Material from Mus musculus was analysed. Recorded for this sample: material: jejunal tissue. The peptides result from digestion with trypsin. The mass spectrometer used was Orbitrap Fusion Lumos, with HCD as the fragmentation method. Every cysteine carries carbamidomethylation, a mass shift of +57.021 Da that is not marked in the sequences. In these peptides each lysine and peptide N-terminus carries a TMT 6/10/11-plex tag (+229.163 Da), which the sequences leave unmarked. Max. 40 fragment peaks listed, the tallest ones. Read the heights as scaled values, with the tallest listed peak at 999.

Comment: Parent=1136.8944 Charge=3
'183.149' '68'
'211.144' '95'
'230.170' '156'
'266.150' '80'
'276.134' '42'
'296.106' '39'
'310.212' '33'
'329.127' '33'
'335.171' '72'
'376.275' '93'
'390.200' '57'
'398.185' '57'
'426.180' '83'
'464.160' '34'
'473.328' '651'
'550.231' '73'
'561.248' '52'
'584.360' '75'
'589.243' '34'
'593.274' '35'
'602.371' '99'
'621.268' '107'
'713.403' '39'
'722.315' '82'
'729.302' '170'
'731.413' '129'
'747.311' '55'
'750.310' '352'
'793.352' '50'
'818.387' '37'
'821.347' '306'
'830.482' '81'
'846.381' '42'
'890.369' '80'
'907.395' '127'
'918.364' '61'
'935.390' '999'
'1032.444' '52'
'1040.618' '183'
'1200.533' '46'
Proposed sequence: CCAEANPPACYGTVLAEFQPLVEEPK
Match confidence: 0.99
Next best: none in contention
Monoisotopic mass: 3407.6606 Da
Matched intensity: 87%
Bond coverage: 14 of 25
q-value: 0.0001
Protein: Albumin (Alb, P07724)
Species: Mus musculus
Precursor neutral mass: 3407.661 Da
Residues the ladder does not order: P8-A9, C10-Q19, P20-L21
Ions assigned: [(183.149, "internal-PL-CO"), (211.144, "internal-PL"), (230.170, "intact tag"), (266.150, "internal-PPA"), (276.134, "internal-FQ"), (310.212, "internal-PLV"), (329.127, "internal-PAC"), (376.275, "y1"), (390.200, "b1"), (426.180, "internal-PPAC"), (473.328, "y2"), (550.231, "b2"), (584.360, "y3-H2O"), (589.243, "internal-PPACY"), (593.274, "a3"), (602.371, "y3"), (621.268, "b3"), (713.403, "y4-H2O"), (722.315, "a4"), (731.413, "y4"), (750.310, "b4"), (793.352, "a5"), (821.347, "b5"), (830.482, "y5"), (907.395, "a6"), (918.364, "b6-NH3"), (935.390, "b6"), (1032.444, "b7"), (1040.618, "y7"), (1200.533, "b9")]